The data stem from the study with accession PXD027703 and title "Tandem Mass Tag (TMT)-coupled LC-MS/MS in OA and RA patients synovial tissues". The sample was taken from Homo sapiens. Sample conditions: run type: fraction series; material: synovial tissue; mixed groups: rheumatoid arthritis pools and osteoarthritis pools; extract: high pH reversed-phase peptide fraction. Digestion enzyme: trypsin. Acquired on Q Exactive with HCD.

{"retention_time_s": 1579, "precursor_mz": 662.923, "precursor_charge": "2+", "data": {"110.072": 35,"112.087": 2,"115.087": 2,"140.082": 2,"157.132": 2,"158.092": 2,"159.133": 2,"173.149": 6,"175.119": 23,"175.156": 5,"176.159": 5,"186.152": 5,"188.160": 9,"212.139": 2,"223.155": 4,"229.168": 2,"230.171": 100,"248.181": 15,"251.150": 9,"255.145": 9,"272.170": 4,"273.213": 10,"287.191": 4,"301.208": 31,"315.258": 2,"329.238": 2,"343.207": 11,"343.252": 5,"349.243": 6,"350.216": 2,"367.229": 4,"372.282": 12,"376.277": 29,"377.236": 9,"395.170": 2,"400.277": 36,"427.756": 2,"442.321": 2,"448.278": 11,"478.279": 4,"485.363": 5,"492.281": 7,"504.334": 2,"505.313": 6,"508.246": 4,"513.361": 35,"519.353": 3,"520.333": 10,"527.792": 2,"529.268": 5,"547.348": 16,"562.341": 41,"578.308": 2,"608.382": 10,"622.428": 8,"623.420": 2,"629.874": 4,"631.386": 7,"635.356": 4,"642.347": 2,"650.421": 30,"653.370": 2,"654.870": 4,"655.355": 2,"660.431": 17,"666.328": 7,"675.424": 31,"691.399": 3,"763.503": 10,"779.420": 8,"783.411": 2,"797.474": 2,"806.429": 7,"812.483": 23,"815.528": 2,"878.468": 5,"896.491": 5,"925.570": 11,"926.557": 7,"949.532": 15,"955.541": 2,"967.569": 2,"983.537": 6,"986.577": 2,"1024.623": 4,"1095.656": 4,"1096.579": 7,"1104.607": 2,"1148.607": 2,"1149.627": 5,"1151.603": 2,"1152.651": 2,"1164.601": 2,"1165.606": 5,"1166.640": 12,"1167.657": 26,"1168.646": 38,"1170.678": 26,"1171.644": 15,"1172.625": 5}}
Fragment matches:
mz,ion
376.277,y_1
562.341,y_3
675.424,y_4
812.483,y_5
925.570,y_6
301.208,b_1
400.277,b_2
513.361,b_3
650.421,b_4
763.503,b_5
273.213,a_1
372.282,a_2
485.363,a_3
622.428,a_4
110.072,imm H
230.171,cleaved tag
Match: [TMT6plex]-AVLHIGEK[TMT6plex]
Reliability: 99%
Monoisotopic mass: 1323.8280 Da
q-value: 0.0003
Protein: Thyroxine-binding globulin (SERPINA7, P05543)
Location: 353-360
Species: Homo sapiens
Measured neutral mass: 1323.831 Da
Stretches of unproven order: G6-E7